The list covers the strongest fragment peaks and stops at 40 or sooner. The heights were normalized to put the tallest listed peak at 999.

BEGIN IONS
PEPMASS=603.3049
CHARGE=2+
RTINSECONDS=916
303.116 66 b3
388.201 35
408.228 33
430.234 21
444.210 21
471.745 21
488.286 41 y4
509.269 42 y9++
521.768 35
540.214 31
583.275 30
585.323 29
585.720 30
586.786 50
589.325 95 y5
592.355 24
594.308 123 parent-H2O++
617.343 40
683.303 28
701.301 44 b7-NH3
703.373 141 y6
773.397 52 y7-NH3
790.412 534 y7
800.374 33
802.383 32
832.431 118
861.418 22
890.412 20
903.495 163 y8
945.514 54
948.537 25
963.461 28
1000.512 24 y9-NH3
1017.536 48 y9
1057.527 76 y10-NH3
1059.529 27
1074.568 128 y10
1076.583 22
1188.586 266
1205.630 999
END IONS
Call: MGNLSNTELAR
Assignment confidence: 0.99
Other contenders: none close
Molecular formula: C48H84N16O18S
Precursor neutral mass: 1204.595 Da
Order not fixed by the main ion series: E8-R11

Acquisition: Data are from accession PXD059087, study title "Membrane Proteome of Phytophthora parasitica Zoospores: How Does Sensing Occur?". The sample is from Phytophthora nicotianae. Conditions of this sample: material: zoospore flagella membrane fraction; time: zoospore stage; medium: V8 liquid medium, then 2% water agar for 7 days, zoospores released in water; extract: membrane-enriched (Mem-PER), SDS-PAGE gel band in-gel tryptic digest. Digested with trypsin. Recorded on timsTOF Pro.